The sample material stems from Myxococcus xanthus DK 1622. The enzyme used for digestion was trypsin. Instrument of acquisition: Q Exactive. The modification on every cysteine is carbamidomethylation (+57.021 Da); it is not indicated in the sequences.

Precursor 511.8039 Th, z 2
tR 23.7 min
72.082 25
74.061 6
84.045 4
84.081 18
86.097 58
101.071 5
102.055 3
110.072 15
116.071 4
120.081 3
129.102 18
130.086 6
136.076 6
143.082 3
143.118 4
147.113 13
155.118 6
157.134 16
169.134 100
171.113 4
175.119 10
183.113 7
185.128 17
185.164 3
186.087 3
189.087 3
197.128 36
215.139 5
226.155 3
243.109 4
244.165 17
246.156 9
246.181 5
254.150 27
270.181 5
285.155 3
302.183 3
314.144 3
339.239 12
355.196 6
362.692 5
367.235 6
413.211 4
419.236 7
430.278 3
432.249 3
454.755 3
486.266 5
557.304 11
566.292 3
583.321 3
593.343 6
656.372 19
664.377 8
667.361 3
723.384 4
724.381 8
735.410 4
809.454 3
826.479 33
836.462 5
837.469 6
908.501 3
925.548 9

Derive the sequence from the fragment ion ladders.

Precursor record: m/z 511.8039 | charge 2+ | neutral mass 1021.593 Da.

Here is the y series, read from the C-terminus and starting from water plus a proton (19.018):
y1 147.113: +128.095 = K
y2 244.165: +97.052 = P
y4 486.266: +242.101 = possibly N + Q (order not shown)
y5 557.304: +71.038 = A
y6 656.372: +99.068 = V
y8 826.479: +170.107 = possibly A + V, or G + L/I (order not shown)
y9 925.548: +99.069 = V
The gap from the last y ion to the whole peptide (MH+) is 97.05, which corresponds to P

From the N-terminus, the b series, with one proton (1.007) as its origin:
b2 197.128: +196.121 = possibly P + V (order not shown)
b3 254.150: +57.022 = G
b4 367.235: +113.085 = L/I

These steps get as far as PVGLVA[gap 242.101]PK, leaving the gaps open. L = Leu or Ile.

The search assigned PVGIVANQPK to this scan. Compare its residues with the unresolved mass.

Gap 242.101 -> NQ (242.102)
Total: 1021.592 Da calculated, 1021.593 Da from the precursor.

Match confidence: 0.99
Matched peaks: Imm-V 72.082; Imm-Q-17 84.045; Imm-K-17 84.081; Imm-L/I 86.097; Imm-Q 101.071; y1-18 129.102; y1-17 130.086; internal GI-28 143.118; y1 147.113; a2 169.134; internal GI 171.113; internal AN 186.087; b2 197.128; a3 226.155; internal NQ 243.109; y2 244.165; b3 254.150; internal VGI 270.181; internal VAN 285.155; internal ANQ 314.144; a4 339.239; y3-17 355.196; b4 367.235; internal VANQ 413.211; y4 486.266; y5 557.304; y6 656.372; y8-17 809.454; y8 826.479; y9 925.548